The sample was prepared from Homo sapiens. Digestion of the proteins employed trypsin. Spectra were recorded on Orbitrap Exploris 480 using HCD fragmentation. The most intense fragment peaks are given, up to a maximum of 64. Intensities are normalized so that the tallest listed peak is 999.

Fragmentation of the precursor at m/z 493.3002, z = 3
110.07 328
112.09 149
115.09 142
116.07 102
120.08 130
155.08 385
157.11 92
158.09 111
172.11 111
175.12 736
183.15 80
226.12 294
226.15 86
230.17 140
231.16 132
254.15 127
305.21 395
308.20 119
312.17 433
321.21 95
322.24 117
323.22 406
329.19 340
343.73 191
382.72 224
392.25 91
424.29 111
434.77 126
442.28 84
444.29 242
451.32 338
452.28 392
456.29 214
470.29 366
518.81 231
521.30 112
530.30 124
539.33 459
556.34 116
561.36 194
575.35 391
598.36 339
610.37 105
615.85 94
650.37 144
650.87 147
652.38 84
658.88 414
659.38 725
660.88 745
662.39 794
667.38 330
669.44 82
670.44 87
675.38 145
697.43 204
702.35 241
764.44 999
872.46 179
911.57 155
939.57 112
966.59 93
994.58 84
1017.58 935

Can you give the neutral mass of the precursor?
Multiplying (m/z − 1.00728) by 3 gives a neutral mass of 1476.879 Da.

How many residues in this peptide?
A total of 12 residues.

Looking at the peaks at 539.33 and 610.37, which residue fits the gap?
gap=71.04; residue=alanine (A); residue mass=71.04

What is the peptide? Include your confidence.
(tmtpro)-RPGVPGAPLPGR (very strong, 99%)

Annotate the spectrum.
y8 at 764.44; y11 at 1017.58; y1 at 175.12; y5 at 539.33; y3-NH3 at 312.17; cleaved tag at 305.21; b9^2 at 575.35; int. PG at 155.08; b7^2 at 470.29; y3 at 329.19; b3-NH3 at 598.36; y7 at 667.38; int. PGA at 226.12; b8^2 at 518.81; y8^2 at 382.72; b4-NH3 at 697.43; a7 at 911.57; imm(R-NH3) at 112.09; y7-NH3 at 650.37; b1^2 at 231.16; int. PGV at 254.15; b6^2 at 434.77; b3^2 at 308.20; b7 at 939.57; y1-NH3 at 158.09; y6 at 610.37; y1-H2O at 157.11; y4 at 442.28

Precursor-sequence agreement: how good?
The calculated m/z equals 493.3023; accordingly, the error equals -4.2 ppm.

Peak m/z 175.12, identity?
The ion observed at m/z 175.12 is y1. It represents the last residue (R), charge 1+.